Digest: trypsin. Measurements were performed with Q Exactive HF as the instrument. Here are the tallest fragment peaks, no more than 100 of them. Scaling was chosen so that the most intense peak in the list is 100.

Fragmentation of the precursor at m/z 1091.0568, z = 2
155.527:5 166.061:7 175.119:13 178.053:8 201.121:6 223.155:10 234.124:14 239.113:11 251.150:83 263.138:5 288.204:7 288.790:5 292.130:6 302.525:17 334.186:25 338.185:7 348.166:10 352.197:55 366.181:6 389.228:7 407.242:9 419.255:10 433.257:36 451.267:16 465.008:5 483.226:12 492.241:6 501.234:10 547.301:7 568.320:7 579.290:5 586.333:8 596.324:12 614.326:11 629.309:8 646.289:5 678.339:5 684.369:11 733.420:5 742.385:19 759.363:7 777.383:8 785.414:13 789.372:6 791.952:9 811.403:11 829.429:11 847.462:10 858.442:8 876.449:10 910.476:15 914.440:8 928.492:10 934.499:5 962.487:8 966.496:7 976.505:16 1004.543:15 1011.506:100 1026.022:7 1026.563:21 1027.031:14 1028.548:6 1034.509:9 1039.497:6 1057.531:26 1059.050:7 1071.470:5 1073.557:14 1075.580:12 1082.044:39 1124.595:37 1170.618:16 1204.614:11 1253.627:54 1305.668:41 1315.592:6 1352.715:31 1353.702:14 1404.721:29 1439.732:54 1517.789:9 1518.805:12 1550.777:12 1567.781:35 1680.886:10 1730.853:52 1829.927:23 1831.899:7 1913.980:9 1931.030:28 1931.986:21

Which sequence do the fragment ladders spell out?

The 2+ precursor ion, m/z 1091.0568, has neutral mass 2180.099 Da.

y ladder from the C-terminus, baseline water + proton = 19.018:
y1 175.119: +156.101 = R
y2 288.204: +113.085 = L/I
y4 547.301: +259.097 = a mass that would fit M + Q
y5 684.369: +137.068 = H
y6 785.414: +101.045 = T
y7 914.440: +129.026 = E
y8 1011.506: +97.066 = P
y9 1124.595: +113.089 = L/I
y10 1253.627: +129.032 = E
y12 1439.732: +186.105 = a mass that would fit S + V
y13 1567.781: +128.049 = Q
y14 1730.853: +163.072 = Y
y15 1829.927: +99.074 = V
Intact peptide (MH+) less the final y ion: 351.18 = an unread stretch

b series, reading in from the N-terminus, initial value a proton (1.007):
b2 251.150: +250.143 = a mass that would fit H + L/I
b3 352.197: +101.047 = T
b4 451.267: +99.070 = V
b5 614.326: +163.059 = Y
b6 742.385: +128.059 = Q
b7 829.429: +87.044 = S
b8 928.492: +99.063 = V
b9 1057.531: +129.039 = E
b10 1170.618: +113.087 = L/I

Together the steps give <250.143>TVYQSVELPETH<259.097>LR, with each open stretch written as its mass. Any L could be I.

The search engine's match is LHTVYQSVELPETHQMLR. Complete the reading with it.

The gap of 250.143 is LH, calculated 250.143.
The gap of 259.097 is QM, calculated 259.099.
The peptide's calculated mass is 2180.105 Da.

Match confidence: 0.99
Fragment matches:
y_8: 1011.506
b_2: 251.150
b_3: 352.197
y_10: 1253.627
y_12: 1439.732
y_14: 1730.853
precursor-H2O++: 1082.044
y_9: 1124.595
b_4-H2O: 433.257
y_13: 1567.781
y_11: 1352.715
b_9: 1057.531
b_3-H2O: 334.186
y_15: 1829.927
b_6: 742.385
b_4: 451.267
b_10: 1170.618
b_8-H2O: 910.476
y_6: 785.414
y_1: 175.119
y_13-NH3: 1550.777
b_5-H2O: 596.324
y_5: 684.369
int HT: 239.113
b_5: 614.326
b_7: 829.429
b_7-H2O: 811.403
b_8: 928.492
a_2: 223.155
y_17++: 1034.509
a_5: 586.333
y_7: 914.440
int HTV: 338.185
y_2: 288.204
y_4: 547.301
y_17-NH3++: 1026.022
int YQ: 292.130
int VY: 263.138